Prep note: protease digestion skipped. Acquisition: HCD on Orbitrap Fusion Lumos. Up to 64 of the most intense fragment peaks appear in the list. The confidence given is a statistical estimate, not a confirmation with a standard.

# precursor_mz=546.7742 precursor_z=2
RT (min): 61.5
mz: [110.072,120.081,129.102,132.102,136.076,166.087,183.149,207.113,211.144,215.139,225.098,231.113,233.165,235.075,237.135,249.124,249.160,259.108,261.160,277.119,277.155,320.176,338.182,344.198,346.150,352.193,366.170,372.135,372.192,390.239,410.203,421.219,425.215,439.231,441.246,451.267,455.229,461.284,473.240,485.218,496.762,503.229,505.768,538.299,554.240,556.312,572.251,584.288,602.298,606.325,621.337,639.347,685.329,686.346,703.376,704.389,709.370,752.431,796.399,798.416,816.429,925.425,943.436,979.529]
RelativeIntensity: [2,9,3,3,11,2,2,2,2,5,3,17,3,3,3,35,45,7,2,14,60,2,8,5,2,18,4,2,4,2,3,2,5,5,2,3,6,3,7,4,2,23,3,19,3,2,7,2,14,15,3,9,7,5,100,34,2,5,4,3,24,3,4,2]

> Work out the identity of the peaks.
y1 = 132.102; y3 = 366.170; y4 = 503.229; y5 = 602.298; y7 = 816.429; b2 = 277.119; y2-CH4SO = 215.139; y4-CH4SO = 439.231; y4-H2O = 485.218; y5-CH4SO = 538.299; y5-H2O = 584.288; y6-CH4SO = 639.347; y6-H2O = 685.329; y7-CH4SO = 752.431; y7-H2O = 798.416; b2-H2O = 259.108; b3-H2O = 372.192; b4-H2O = 473.240; b6-H2O = 709.370; b7-H2O = 796.399; b8-H2O = 943.436; a2 = 249.124; int TVH = 338.182; int HSM[Oxidation] = 372.135; int TVHS = 425.215; int ITVH = 451.267; immonium H = 110.072; immonium F = 120.081

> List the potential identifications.
EFITVHSM[Oxidation]L - 0.99
Likely co-fragmented peptide: IYIPPTNKF [z=2] - y1 = 166.087; b2 = 277.155; b3 = 390.239; y5 = 606.325; y6 = 703.376; y8 = 979.529